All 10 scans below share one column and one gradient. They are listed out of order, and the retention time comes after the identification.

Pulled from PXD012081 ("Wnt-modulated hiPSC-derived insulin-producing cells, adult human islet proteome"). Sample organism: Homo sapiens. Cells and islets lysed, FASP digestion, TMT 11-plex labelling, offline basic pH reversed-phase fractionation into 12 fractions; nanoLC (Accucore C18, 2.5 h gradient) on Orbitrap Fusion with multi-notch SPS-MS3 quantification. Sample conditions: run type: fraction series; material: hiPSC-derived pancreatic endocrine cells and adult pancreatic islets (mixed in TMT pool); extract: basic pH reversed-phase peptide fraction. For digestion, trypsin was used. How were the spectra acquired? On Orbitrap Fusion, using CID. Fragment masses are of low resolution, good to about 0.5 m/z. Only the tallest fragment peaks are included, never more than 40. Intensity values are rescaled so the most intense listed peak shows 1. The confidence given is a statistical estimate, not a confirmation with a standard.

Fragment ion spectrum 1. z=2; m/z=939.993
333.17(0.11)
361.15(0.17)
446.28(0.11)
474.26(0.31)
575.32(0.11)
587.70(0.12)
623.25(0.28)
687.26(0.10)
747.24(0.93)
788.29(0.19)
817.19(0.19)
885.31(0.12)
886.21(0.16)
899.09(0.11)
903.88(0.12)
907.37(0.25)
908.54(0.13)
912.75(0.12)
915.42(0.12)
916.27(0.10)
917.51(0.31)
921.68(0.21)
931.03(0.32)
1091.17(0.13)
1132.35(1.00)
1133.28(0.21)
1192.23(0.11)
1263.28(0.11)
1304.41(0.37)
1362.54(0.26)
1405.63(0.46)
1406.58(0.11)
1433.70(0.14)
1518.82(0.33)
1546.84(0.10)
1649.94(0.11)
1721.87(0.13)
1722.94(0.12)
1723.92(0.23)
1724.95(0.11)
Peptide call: (+229.16)-MITGDSQETAVAIASR, probability 0.99
Fragment ions:
333.17(0.11) "y3 or a1"
361.15(0.17) "b1"
446.28(0.11) "y4 or a2"
474.26(0.31) "b2"
575.32(0.11) "b3"
587.70(0.12) "unknown"
623.25(0.28) "unknown"
687.26(0.10) "y7"
747.24(0.93) "b5"
788.29(0.19) "y8"
817.19(0.19) "unknown"
885.31(0.12) "unknown"
886.21(0.16) "unknown"
899.09(0.11) "unknown"
903.88(0.12) "unknown"
907.37(0.25) "unknown"
908.54(0.13) "unknown"
912.75(0.12) "unknown"
915.42(0.12) "unknown"
916.27(0.10) "unknown"
917.51(0.31) "y9"
921.68(0.21) "unknown"
931.03(0.32) "parent-H2O++"
1091.17(0.13) "unknown"
1132.35(1.00) "y11"
1133.28(0.21) "y11 M+1"
1192.23(0.11) "b9"
1263.28(0.11) "b10"
1304.41(0.37) "y13"
1362.54(0.26) "b11"
1405.63(0.46) "y14"
1406.58(0.11) "y14 M+1"
1433.70(0.14) "b12"
1518.82(0.33) "y15"
1546.84(0.10) "b13"
1649.94(0.11) "unknown"
1721.87(0.13) "unknown"
1722.94(0.12) "unknown"
1723.92(0.23) "unknown"
1724.95(0.11) "unknown"
RT (min): 82.1

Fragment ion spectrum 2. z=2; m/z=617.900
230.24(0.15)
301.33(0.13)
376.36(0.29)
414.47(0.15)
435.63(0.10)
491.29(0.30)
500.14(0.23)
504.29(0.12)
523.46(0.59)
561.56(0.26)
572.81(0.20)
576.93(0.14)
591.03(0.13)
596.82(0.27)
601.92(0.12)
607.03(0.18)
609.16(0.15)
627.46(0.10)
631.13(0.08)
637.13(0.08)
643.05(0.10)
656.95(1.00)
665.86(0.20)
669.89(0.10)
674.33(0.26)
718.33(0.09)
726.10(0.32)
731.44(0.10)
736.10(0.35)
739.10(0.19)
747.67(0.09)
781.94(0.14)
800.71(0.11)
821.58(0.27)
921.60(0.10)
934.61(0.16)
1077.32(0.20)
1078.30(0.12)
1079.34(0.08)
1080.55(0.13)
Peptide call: (+229.16)-ALFGLQK(+229.16), probability 0.95
Fragment ions:
230.24(0.15) "unknown"
301.33(0.13) "b1"
376.36(0.29) "y1"
414.47(0.15) "b2"
435.63(0.10) "unknown"
491.29(0.30) "unknown"
500.14(0.23) "unknown"
504.29(0.12) "y2"
523.46(0.59) "unknown"
561.56(0.26) "b3"
572.81(0.20) "unknown"
576.93(0.14) "unknown"
591.03(0.13) "unknown"
596.82(0.27) "unknown"
601.92(0.12) "unknown"
607.03(0.18) "unknown"
609.16(0.15) "parent-H2O++"
627.46(0.10) "unknown"
631.13(0.08) "unknown"
637.13(0.08) "unknown"
643.05(0.10) "unknown"
656.95(1.00) "unknown"
665.86(0.20) "unknown"
669.89(0.10) "unknown"
674.33(0.26) "y4"
718.33(0.09) "unknown"
726.10(0.32) "unknown"
731.44(0.10) "b5"
736.10(0.35) "unknown"
739.10(0.19) "unknown"
747.67(0.09) "unknown"
781.94(0.14) "unknown"
800.71(0.11) "unknown"
821.58(0.27) "y5"
921.60(0.10) "unknown"
934.61(0.16) "y6"
1077.32(0.20) "unknown"
1078.30(0.12) "unknown"
1079.34(0.08) "unknown"
1080.55(0.13) "unknown"
RT (min): 107.8

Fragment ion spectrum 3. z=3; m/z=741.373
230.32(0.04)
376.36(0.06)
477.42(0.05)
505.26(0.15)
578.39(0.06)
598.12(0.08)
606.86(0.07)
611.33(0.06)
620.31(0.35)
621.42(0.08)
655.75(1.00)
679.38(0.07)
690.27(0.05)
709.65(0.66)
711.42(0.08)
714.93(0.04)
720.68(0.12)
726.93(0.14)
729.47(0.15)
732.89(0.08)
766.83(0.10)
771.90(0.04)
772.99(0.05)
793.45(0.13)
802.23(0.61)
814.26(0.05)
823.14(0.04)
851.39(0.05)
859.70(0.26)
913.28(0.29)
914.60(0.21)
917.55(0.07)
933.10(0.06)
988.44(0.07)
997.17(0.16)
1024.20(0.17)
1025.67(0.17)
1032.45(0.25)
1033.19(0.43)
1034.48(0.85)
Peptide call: (+229.16)-C(+57.02)DDC(+57.02)GK(+229.16)DFSTTTK(+229.16), probability 0.99
Fragment ions:
230.32(0.04) "unknown"
376.36(0.06) "y1"
477.42(0.05) "y2"
505.26(0.15) "b2"
578.39(0.06) "y3"
598.12(0.08) "b6++"
606.86(0.07) "unknown"
611.33(0.06) "unknown"
620.31(0.35) "b3"
621.42(0.08) "b3 M+1"
655.75(1.00) "b7++"
679.38(0.07) "y4"
690.27(0.05) "unknown"
709.65(0.66) "unknown"
711.42(0.08) "unknown"
714.93(0.04) "unknown"
720.68(0.12) "unknown"
726.93(0.14) "unknown"
729.47(0.15) "unknown"
732.89(0.08) "unknown"
766.83(0.10) "unknown"
771.90(0.04) "unknown"
772.99(0.05) "unknown"
793.45(0.13) "unknown"
802.23(0.61) "y10++"
814.26(0.05) "unknown"
823.14(0.04) "b10++"
851.39(0.05) "unknown"
859.70(0.26) "y11++"
913.28(0.29) "unknown"
914.60(0.21) "unknown"
917.55(0.07) "unknown"
933.10(0.06) "unknown"
988.44(0.07) "unknown"
997.17(0.16) "unknown"
1024.20(0.17) "unknown"
1025.67(0.17) "unknown"
1032.45(0.25) "unknown"
1033.19(0.43) "unknown"
1034.48(0.85) "unknown"
RT (min): 46.9

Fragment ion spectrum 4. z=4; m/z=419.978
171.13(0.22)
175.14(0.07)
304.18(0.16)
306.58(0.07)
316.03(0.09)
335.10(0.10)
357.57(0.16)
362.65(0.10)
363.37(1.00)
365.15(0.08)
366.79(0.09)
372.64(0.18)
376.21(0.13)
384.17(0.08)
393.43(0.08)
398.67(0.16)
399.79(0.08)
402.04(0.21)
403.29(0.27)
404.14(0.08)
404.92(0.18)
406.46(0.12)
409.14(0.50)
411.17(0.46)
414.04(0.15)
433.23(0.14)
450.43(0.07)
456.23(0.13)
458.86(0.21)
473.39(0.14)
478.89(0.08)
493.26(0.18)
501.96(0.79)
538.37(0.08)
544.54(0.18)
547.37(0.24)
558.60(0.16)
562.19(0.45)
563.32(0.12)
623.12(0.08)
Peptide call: (+229.16)-ILQHSHGIEEER, probability 0.99
Fragment ions:
171.13(0.22) "unknown"
175.14(0.07) "y1"
304.18(0.16) "y2"
306.58(0.07) "unknown"
316.03(0.09) "unknown"
335.10(0.10) "unknown"
357.57(0.16) "unknown"
362.65(0.10) "unknown"
363.37(1.00) "unknown"
365.15(0.08) "unknown"
366.79(0.09) "y6++"
372.64(0.18) "unknown"
376.21(0.13) "unknown"
384.17(0.08) "unknown"
393.43(0.08) "unknown"
398.67(0.16) "unknown"
399.79(0.08) "unknown"
402.04(0.21) "unknown"
403.29(0.27) "unknown"
404.14(0.08) "unknown"
404.92(0.18) "b5++"
406.46(0.12) "unknown"
409.14(0.50) "unknown"
411.17(0.46) "unknown"
414.04(0.15) "unknown"
433.23(0.14) "y3"
450.43(0.07) "unknown"
456.23(0.13) "b2"
458.86(0.21) "unknown"
473.39(0.14) "b6++"
478.89(0.08) "y8++"
493.26(0.18) "unknown"
501.96(0.79) "b7++"
538.37(0.08) "y9-H2O++"
544.54(0.18) "unknown"
547.37(0.24) "y9++"
558.60(0.16) "b8++"
562.19(0.45) "y4"
563.32(0.12) "y4 M+1"
623.12(0.08) "b9++"
RT (min): 33.2

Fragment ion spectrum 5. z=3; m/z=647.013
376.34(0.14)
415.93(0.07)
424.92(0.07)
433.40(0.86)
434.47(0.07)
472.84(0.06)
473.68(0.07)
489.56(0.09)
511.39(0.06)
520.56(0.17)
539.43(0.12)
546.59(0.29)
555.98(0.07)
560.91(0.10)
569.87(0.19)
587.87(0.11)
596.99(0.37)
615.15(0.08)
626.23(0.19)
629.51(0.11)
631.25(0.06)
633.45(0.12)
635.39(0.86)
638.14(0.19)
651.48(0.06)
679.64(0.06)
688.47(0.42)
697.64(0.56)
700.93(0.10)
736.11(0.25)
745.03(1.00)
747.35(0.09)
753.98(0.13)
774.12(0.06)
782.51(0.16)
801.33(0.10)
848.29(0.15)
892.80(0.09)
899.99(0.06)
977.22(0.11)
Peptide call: (+229.16)-SSAEMIENTNSLGK(+229.16), probability 0.99
Fragment ions:
376.34(0.14) "y1"
415.93(0.07) "unknown"
424.92(0.07) "unknown"
433.40(0.86) "y2"
434.47(0.07) "y2 M+1"
472.84(0.06) "y7-H2O++"
473.68(0.07) "unknown"
489.56(0.09) "b7++"
511.39(0.06) "unknown"
520.56(0.17) "unknown"
539.43(0.12) "unknown"
546.59(0.29) "unknown"
555.98(0.07) "unknown"
560.91(0.10) "unknown"
569.87(0.19) "unknown"
587.87(0.11) "b9-H2O++"
596.99(0.37) "b9++"
615.15(0.08) "unknown"
626.23(0.19) "unknown"
629.51(0.11) "unknown"
631.25(0.06) "unknown"
633.45(0.12) "y4"
635.39(0.86) "unknown"
638.14(0.19) "unknown"
651.48(0.06) "unknown"
679.64(0.06) "unknown"
688.47(0.42) "b11-H2O++"
697.64(0.56) "b11++"
700.93(0.10) "unknown"
736.11(0.25) "unknown"
745.03(1.00) "b12-H2O++"
747.35(0.09) "y5"
753.98(0.13) "b12++"
774.12(0.06) "unknown"
782.51(0.16) "b13++"
801.33(0.10) "unknown"
848.29(0.15) "b6 or y6"
892.80(0.09) "unknown"
899.99(0.06) "unknown"
977.22(0.11) "unknown"
RT (min): 73.2

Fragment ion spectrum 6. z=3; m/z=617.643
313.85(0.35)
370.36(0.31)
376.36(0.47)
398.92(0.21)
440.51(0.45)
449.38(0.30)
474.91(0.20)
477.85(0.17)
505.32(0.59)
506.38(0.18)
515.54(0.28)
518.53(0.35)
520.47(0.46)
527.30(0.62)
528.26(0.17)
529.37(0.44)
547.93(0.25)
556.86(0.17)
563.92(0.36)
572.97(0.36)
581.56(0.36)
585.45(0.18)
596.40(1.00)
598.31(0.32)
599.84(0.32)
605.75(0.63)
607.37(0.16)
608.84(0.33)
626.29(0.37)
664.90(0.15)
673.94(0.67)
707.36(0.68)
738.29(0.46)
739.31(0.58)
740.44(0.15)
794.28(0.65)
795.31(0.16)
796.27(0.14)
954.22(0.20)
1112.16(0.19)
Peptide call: (+229.16)-C(+57.02)HVIGTC(+57.02)SSDEK(+229.16), probability 0.99
Fragment ions:
313.85(0.35) "b3++"
370.36(0.31) "b4++"
376.36(0.47) "y1"
398.92(0.21) "b5++"
440.51(0.45) "unknown"
449.38(0.30) "b6++"
474.91(0.20) "unknown"
477.85(0.17) "y6++"
505.32(0.59) "y2"
506.38(0.18) "y2 M+1"
515.54(0.28) "unknown"
518.53(0.35) "unknown"
520.47(0.46) "unknown"
527.30(0.62) "b2"
528.26(0.17) "unknown"
529.37(0.44) "b7++"
547.93(0.25) "y8-H2O++"
556.86(0.17) "y8++"
563.92(0.36) "unknown"
572.97(0.36) "b8++"
581.56(0.36) "unknown"
585.45(0.18) "unknown"
596.40(1.00) "unknown"
598.31(0.32) "a3"
599.84(0.32) "unknown"
605.75(0.63) "unknown"
607.37(0.16) "b9-H2O++"
608.84(0.33) "unknown"
626.29(0.37) "b3"
664.90(0.15) "b10-H2O++"
673.94(0.67) "b10++"
707.36(0.68) "y4"
738.29(0.46) "b11++"
739.31(0.58) "b4"
740.44(0.15) "b4 M+1"
794.28(0.65) "y5"
795.31(0.16) "y5 M+1"
796.27(0.14) "unknown"
954.22(0.20) "y6"
1112.16(0.19) "unknown"
RT (min): 33.3

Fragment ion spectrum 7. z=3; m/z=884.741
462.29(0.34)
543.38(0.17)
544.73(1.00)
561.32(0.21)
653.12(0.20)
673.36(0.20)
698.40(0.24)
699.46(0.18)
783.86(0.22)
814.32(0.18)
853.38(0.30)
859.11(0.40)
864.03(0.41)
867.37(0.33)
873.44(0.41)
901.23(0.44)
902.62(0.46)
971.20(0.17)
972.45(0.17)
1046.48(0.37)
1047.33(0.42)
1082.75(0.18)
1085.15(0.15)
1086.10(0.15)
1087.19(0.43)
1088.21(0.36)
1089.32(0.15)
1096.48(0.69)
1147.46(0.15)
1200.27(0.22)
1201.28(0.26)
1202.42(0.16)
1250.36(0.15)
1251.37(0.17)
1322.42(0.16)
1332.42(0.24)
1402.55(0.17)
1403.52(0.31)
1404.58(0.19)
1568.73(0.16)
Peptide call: (+229.16)-SEGGLGGNWYAMDNSGEHVTWR, probability 0.99
Fragment ions:
462.29(0.34) "y3"
543.38(0.17) "y9++ or y4-H2O"
544.73(1.00) "unknown"
561.32(0.21) "y4"
653.12(0.20) "unknown"
673.36(0.20) "b5"
698.40(0.24) "y5"
699.46(0.18) "unknown"
783.86(0.22) "unknown"
814.32(0.18) "unknown"
853.38(0.30) "unknown"
859.11(0.40) "unknown"
864.03(0.41) "unknown"
867.37(0.33) "y7-NH3 or y14-H2O++"
873.44(0.41) "unknown"
901.23(0.44) "b8"
902.62(0.46) "unknown"
971.20(0.17) "unknown"
972.45(0.17) "unknown"
1046.48(0.37) "b18++"
1047.33(0.42) "y18++"
1082.75(0.18) "unknown"
1085.15(0.15) "unknown"
1086.10(0.15) "unknown"
1087.19(0.43) "unknown"
1088.21(0.36) "unknown"
1089.32(0.15) "unknown"
1096.48(0.69) "b19++"
1147.46(0.15) "unknown"
1200.27(0.22) "unknown"
1201.28(0.26) "unknown"
1202.42(0.16) "unknown"
1250.36(0.15) "b10"
1251.37(0.17) "unknown"
1322.42(0.16) "unknown"
1332.42(0.24) "unknown"
1402.55(0.17) "y12"
1403.52(0.31) "unknown"
1404.58(0.19) "unknown"
1568.73(0.16) "unknown"
RT (min): 110.5

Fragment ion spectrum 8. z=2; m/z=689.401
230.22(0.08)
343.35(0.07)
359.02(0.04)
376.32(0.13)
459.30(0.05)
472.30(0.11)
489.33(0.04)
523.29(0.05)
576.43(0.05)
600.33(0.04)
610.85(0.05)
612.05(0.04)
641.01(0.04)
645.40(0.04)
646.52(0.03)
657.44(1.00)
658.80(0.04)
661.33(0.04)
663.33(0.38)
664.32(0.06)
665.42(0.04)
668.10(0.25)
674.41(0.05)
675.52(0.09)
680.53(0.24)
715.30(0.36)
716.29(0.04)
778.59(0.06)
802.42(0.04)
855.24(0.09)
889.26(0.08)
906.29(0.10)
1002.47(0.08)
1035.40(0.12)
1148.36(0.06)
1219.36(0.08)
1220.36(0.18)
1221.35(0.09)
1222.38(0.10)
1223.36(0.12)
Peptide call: (+229.16)-LEQDSSLK(+229.16), probability 0.99
Fragment ions:
230.22(0.08) "unknown"
343.35(0.07) "b1"
359.02(0.04) "unknown"
376.32(0.13) "y1"
459.30(0.05) "unknown"
472.30(0.11) "b2"
489.33(0.04) "y2"
523.29(0.05) "unknown"
576.43(0.05) "y3"
600.33(0.04) "b3"
610.85(0.05) "unknown"
612.05(0.04) "unknown"
641.01(0.04) "unknown"
645.40(0.04) "y4-H2O"
646.52(0.03) "unknown"
657.44(1.00) "unknown"
658.80(0.04) "unknown"
661.33(0.04) "unknown"
663.33(0.38) "y4"
664.32(0.06) "y4 M+1"
665.42(0.04) "unknown"
668.10(0.25) "unknown"
674.41(0.05) "unknown"
675.52(0.09) "unknown"
680.53(0.24) "parent-H2O++"
715.30(0.36) "b4"
716.29(0.04) "b4 M+1"
778.59(0.06) "unknown"
802.42(0.04) "b5"
855.24(0.09) "unknown"
889.26(0.08) "b6"
906.29(0.10) "y6"
1002.47(0.08) "b7"
1035.40(0.12) "y7"
1148.36(0.06) "unknown"
1219.36(0.08) "unknown"
1220.36(0.18) "unknown"
1221.35(0.09) "unknown"
1222.38(0.10) "unknown"
1223.36(0.12) "unknown"
RT (min): 51.6

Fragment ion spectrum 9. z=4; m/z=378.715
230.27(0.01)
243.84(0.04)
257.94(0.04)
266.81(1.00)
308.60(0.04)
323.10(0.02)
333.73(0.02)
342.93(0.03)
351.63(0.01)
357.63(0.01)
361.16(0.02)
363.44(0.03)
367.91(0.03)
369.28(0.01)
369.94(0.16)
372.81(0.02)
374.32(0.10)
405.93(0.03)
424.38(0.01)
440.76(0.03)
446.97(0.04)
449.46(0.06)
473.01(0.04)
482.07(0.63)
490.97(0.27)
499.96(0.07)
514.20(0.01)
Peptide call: (+229.16)-FHTSYDK(+229.16)R, probability 0.95
Fragment ions:
230.27(0.01) "unknown"
243.84(0.04) "unknown"
257.94(0.04) "unknown"
266.81(1.00) "y2++"
308.60(0.04) "unknown"
323.10(0.02) "unknown"
333.73(0.02) "unknown"
342.93(0.03) "unknown"
351.63(0.01) "unknown"
357.63(0.01) "unknown"
361.16(0.02) "unknown"
363.44(0.03) "unknown"
367.91(0.03) "unknown"
369.28(0.01) "unknown"
369.94(0.16) "unknown"
372.81(0.02) "unknown"
374.32(0.10) "parent-H2O++++"
405.93(0.03) "y4++"
424.38(0.01) "unknown"
440.76(0.03) "unknown"
446.97(0.04) "unknown"
449.46(0.06) "y5++"
473.01(0.04) "unknown"
482.07(0.63) "b6-H2O++"
490.97(0.27) "b6++ or y6-H2O++"
499.96(0.07) "y6++"
514.20(0.01) "unknown"
RT (min): 32.1

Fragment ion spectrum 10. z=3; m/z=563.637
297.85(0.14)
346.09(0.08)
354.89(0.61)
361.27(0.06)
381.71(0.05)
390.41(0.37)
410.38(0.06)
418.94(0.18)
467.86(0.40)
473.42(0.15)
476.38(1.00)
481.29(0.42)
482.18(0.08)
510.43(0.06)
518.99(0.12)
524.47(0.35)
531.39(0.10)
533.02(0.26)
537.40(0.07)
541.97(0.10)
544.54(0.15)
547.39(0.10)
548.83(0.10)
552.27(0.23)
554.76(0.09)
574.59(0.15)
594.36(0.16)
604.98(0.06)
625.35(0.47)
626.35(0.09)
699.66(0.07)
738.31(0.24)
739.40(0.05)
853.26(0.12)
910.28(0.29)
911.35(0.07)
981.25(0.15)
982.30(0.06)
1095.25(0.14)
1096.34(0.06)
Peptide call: (+229.16)-NHLNAGDITYSVR, probability 0.99
Fragment ions:
297.85(0.14) "b3++"
346.09(0.08) "unknown"
354.89(0.61) "b4++"
361.27(0.06) "unknown"
381.71(0.05) "unknown"
390.41(0.37) "b5++"
410.38(0.06) "unknown"
418.94(0.18) "b6++"
467.86(0.40) "unknown"
473.42(0.15) "unknown"
476.38(1.00) "b7++"
481.29(0.42) "b2"
482.18(0.08) "unknown"
510.43(0.06) "unknown"
518.99(0.12) "unknown"
524.47(0.35) "y4 or b8-NH3++"
531.39(0.10) "unknown"
533.02(0.26) "b8++"
537.40(0.07) "unknown"
541.97(0.10) "unknown"
544.54(0.15) "unknown"
547.39(0.10) "unknown"
548.83(0.10) "unknown"
552.27(0.23) "unknown"
554.76(0.09) "unknown"
574.59(0.15) "unknown"
594.36(0.16) "b3"
604.98(0.06) "y11++"
625.35(0.47) "y5"
626.35(0.09) "y5 M+1"
699.66(0.07) "unknown"
738.31(0.24) "y6"
739.40(0.05) "y6 M+1"
853.26(0.12) "y7"
910.28(0.29) "y8"
911.35(0.07) "y8 M+1"
981.25(0.15) "y9"
982.30(0.06) "y9 M+1"
1095.25(0.14) "y10"
1096.34(0.06) "y10 M+1"
RT (min): 51.1